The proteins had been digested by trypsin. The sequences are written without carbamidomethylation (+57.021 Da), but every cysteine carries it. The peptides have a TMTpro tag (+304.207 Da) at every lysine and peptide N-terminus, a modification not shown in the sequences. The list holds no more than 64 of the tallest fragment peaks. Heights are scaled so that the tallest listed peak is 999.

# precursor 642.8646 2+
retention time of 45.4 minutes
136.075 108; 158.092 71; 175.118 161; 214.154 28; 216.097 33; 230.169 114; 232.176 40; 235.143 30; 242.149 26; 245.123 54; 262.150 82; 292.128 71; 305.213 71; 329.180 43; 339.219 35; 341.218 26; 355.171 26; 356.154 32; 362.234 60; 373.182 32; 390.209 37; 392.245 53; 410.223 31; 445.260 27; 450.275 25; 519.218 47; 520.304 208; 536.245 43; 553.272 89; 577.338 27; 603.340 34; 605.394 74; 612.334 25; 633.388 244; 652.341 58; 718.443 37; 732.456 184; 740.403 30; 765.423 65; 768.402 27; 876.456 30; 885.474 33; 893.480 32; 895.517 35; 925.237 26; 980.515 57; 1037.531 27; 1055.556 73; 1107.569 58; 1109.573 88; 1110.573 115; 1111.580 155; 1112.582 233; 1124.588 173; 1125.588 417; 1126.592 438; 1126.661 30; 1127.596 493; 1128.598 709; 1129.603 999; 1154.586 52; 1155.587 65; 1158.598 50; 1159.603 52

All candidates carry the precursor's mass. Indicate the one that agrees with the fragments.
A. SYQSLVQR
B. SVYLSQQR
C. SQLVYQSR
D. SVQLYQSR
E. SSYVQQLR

Choose C, SQLVYQSR.

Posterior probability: 99%
Annotated peaks:
ion	m/z
immonium Y	136.075
y(1)-NH3	158.092
y(1)	175.118
y(2)-NH3	245.123
y(2)	262.150
tag ion	305.213
int QLV	341.218
y(3)-NH3	373.182
y(3)	390.209
b(1)	392.245
b(2)	520.304
y(4)-NH3	536.245
y(4)	553.272
a(3)	605.394
b(3)	633.388
y(5)	652.341
b(4)	732.456
y(6)	765.423
y(7)-NH3	876.456
y(7)	893.480
b(5)	895.517